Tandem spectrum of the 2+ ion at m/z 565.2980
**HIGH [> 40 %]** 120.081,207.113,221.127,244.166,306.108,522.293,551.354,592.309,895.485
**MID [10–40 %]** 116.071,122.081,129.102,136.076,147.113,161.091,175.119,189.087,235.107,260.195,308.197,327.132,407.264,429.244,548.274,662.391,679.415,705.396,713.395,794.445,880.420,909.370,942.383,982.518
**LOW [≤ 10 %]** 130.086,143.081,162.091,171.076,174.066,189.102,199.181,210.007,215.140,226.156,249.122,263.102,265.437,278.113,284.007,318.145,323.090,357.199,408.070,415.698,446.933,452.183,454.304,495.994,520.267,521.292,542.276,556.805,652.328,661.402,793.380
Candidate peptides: {"FSTDQPPLPK": "very high"}
Modifications: none
Chemical formula: C52H80N12O16
Calculated mass: 1128.5815 Da
Source protein: Outer kinetochore KNL1 complex subunit KNL1 (KNL1, Q8NG31)
Stretches of unproven order: P7-L8
Assigned peaks:
120.08 → imm(F)
129.10 → y1-H2O
130.09 → y1-NH3
147.11 → y1
161.09 → internal-ST-CO
171.08 → internal-ST-H2O
189.09 → internal-ST
207.11 → a2
226.16 → y2-H2O
235.11 → b2
244.17 → y2
308.20 → internal-PPL
318.15 → b3-H2O
454.30 → y4
551.35 → y5
662.39 → y6-NH3
679.42 → y6
794.45 → y7
895.49 → y8
982.52 → y9

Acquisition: The sample material stems from Homo sapiens. Fragmentation method: HCD.